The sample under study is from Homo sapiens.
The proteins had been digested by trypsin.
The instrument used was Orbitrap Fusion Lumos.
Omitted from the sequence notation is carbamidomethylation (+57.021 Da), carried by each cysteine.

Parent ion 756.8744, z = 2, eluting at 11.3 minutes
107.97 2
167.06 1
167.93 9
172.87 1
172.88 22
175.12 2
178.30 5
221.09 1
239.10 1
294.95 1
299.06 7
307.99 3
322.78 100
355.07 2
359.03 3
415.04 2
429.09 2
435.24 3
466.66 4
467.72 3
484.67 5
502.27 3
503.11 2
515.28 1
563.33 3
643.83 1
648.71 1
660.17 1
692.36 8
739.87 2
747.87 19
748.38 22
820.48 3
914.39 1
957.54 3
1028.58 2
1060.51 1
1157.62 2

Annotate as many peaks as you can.
175.12 -> y1, 435.24 -> y3, 563.33 -> y4, 692.36 -> y5, 820.48 -> y6, 957.54 -> y7, 1028.58 -> y8, 1157.62 -> y9, 643.83 -> y10^2+, 1060.51 -> b9-H2O, 747.87 -> precursor-H2O^2+, 748.38 -> precursor-NH3^2+

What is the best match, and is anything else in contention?
EPEEAHKEKPYR
P(correct): 0.99
Not ruled out: none found

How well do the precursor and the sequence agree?
-1.7 ppm, based on a calculated m/z of 756.8757.

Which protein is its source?
Polynucleotide 5'-hydroxyl-kinase NOL9 (NOL9, Q5SY16), residues 682 to 693.

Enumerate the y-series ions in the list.
y1, y3, y4, y5, y6, y7, y8, y9 and y10.

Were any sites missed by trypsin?
The sequence shows 1: after K7.